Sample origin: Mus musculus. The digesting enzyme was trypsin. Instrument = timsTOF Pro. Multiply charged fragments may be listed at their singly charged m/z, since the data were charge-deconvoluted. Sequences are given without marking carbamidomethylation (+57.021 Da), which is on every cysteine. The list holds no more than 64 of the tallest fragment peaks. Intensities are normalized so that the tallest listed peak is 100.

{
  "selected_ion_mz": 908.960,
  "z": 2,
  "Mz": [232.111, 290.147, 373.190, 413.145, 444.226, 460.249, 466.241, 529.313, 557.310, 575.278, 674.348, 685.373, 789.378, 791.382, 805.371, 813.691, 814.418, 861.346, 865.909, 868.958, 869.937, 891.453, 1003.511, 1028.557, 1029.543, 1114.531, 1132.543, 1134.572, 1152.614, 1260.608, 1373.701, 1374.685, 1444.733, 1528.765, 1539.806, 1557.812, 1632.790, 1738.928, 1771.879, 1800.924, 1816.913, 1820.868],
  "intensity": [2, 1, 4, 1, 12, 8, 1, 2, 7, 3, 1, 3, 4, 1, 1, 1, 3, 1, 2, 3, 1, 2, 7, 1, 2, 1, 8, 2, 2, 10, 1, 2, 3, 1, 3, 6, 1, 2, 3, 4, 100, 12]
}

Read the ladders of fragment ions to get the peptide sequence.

Precursor record: m/z 908.960 | charge 2+ | neutral mass 1815.905 Da.

Take water plus a proton (19.018) as the start and read the y series from the C-terminus:
y2 290.147: +271.129 = a gap consistent with D + R
y4 460.249: +170.102 = a gap consistent with A + V, or G + L/I
y5 575.278: +115.029 = D
y6 674.348: +99.070 = V
y7 789.378: +115.030 = D
y ion 1003.511: +214.133 = a gap consistent with L/I + T
y ion 1132.543: +129.032 = E
y ion 1260.608: +128.065 = Q
y ion 1373.701: +113.093 = L/I
y ion 1444.733: +71.032 = A
y ion 1557.812: +113.079 = L/I
Gap between the last y ion and the whole peptide (MH+): 259.10 = a gap consistent with C(+57.02) + V, or M + Q

b series read N-terminus first; origin at a proton (1.007):
b ion 373.190: +372.183 = a gap, left open
b ion 444.226: +71.036 = A
b ion 557.310: +113.084 = L/I
b ion 685.373: +128.063 = Q
b ion 814.418: +129.045 = E
b ion 1028.557: +214.139 = a gap consistent with L/I + T

Partial sequence: [gap 259.10]LALQE[gap 214.139]DVD[gap 170.102][gap 271.129]. Mass does not tell L from I, so L stands for either.

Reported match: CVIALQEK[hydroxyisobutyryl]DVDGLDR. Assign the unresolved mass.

The gap of 259.10 is C[Carbamidomethyl]V, calculated 259.099.
The gap of 214.139 is K[hydroxyisobutyryl], calculated 214.132.
The gap of 170.102 is GL, calculated 170.106.
The gap of 271.129 is DR, calculated 271.128.
Its calculated mass is 1815.904 Da, and the precursor gives 1815.905.

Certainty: 90%
Interpreted peaks: 232.11 a2, 290.15 y2, 373.19 b3, 444.23 b4, 460.25 y4, 557.31 b5, 575.28 y5, 674.35 y6, 685.37 b6, 789.38 y7, 814.42 b7, 1003.51 y8, 1028.56 b8, 1114.53 y9-H2O, 1132.54 y9, 1260.61 y10, 1373.70 y11, 1444.73 y12, 1539.81 y13-H2O, 1557.81 y13, 1816.91 parent